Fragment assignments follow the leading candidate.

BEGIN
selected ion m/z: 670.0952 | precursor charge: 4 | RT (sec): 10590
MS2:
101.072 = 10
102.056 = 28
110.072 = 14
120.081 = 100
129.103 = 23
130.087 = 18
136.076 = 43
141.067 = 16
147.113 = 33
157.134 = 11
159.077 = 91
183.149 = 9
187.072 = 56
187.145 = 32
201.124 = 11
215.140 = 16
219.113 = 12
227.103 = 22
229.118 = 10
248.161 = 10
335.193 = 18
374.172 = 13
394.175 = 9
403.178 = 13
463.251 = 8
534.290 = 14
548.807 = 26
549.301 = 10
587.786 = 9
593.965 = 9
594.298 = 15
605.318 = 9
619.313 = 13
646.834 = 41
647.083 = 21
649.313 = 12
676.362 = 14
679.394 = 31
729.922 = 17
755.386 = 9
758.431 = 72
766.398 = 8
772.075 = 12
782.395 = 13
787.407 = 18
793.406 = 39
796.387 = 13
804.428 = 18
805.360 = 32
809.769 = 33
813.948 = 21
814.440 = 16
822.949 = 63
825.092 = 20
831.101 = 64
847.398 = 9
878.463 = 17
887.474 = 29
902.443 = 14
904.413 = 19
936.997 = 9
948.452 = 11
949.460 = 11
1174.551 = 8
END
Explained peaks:
ion	m/z
y1 +K	147.113
y2 +T	248.161
y3 +S	335.193
y4 +Q	463.251
y5 +A	534.290
y7 +AA	676.362
y13++	679.394
y14++ +T	729.922
y15++ +G	758.431
y16++ +E	822.949
y17++ +E	887.474
y18++ +V	936.997
y22+++	793.406
y23+++ +L	831.101
b2 +DA	187.072
b7	805.360
b7++	403.178
b8 +V	904.413
y1-H2O	129.103
y1-NH3	130.087
y8-H2O	787.407
y16-H2O++	813.948
y16-NH3++	814.440
y17-H2O++	878.463
b7-H2O++	394.175
a2	159.077
internal LD-CO	201.124
internal LD	229.118
imm. Q	101.072
imm. E	102.056
ID: DALDRSM(ox)VEEGTGLRLLEAAAQSTK
Match confidence: 99%
Modified residues: oxidation on M7
Formula: C110H189N33O42S
Calculated monoisotopic mass: 2676.3389 Da
Share of listed intensity explained: 56%
Protein: Plectin (PLEC, Q15149)
Protein positions: 4585-4609
Organism: Homo sapiens
Residues the ladder does not order: D1-A2, D4-M7, G13-E18

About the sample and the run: Sample species: Homo sapiens. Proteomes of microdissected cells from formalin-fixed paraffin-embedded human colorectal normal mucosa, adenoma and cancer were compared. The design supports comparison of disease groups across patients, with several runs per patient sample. The sample: material: colorectal tissue, microdissected cells (FFPE); clinical group: adenoma. The digest was prepared with trypsin. Precursors were fragmented using HCD.